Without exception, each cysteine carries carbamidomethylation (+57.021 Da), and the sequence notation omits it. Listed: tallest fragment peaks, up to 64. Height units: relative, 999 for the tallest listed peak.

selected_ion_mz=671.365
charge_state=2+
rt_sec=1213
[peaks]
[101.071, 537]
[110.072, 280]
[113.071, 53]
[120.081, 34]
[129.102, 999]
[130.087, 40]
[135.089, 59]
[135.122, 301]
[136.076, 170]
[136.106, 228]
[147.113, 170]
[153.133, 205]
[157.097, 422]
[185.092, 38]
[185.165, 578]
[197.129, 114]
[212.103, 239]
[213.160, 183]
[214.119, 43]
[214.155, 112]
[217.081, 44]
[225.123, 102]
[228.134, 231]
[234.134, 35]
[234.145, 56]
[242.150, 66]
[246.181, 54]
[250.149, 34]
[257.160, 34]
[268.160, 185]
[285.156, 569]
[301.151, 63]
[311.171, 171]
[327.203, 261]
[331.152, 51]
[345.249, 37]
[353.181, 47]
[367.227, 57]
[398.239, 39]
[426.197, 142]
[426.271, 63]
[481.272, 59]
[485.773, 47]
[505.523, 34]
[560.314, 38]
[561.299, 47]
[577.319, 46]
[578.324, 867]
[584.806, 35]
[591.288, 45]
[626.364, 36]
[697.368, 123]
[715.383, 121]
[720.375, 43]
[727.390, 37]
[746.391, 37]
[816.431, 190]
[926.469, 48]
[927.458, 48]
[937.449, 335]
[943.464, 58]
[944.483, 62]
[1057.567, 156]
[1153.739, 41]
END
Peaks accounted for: 129.10 a2 | 578.32 y5 | 285.16 b3 | 101.07 imm(Q) | 157.10 b2 | 135.12 y1-18 | 110.07 imm(H) | 212.10 int(PN) | 228.13 int(VQ) | 136.11 y1-17 | 153.13 y1 | 816.43 y7 | 268.16 y2 | 311.17 int(PNV) | 1057.57 y9 | 426.20 int(PNVD) | 697.37 y6-18 | 715.38 y6 | 214.16 int(QL-28) | 242.15 int(QL) | 944.48 y8 | 481.27 y4 | 367.23 y3 | 927.46 y8-17 | 561.30 y5-17 | 214.12 int(NV) | 398.24 b4 | 560.31 y5-18 | 746.39 b7-18 | 584.81 y10-17^2 | 257.16 a3 | 250.15 y2-18
Candidate: GVQLQTHPNVDK[Label:13C(6)] 99%
Elemental formula: C51[13C]6H94N18O19
Backbone bonds with an ion: 10 of 11
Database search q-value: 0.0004
Protein: Coatomer subunit delta (Arcn1, Q5XJY5)
Protein's organism: Mus musculus
Stretches of unproven order: G1-V2

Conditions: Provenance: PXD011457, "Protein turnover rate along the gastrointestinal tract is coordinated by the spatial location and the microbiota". Sample organism: Mus musculus. Sample details: treatment: germ-free. Enzyme: trypsin. Fragment ions were generated by HCD.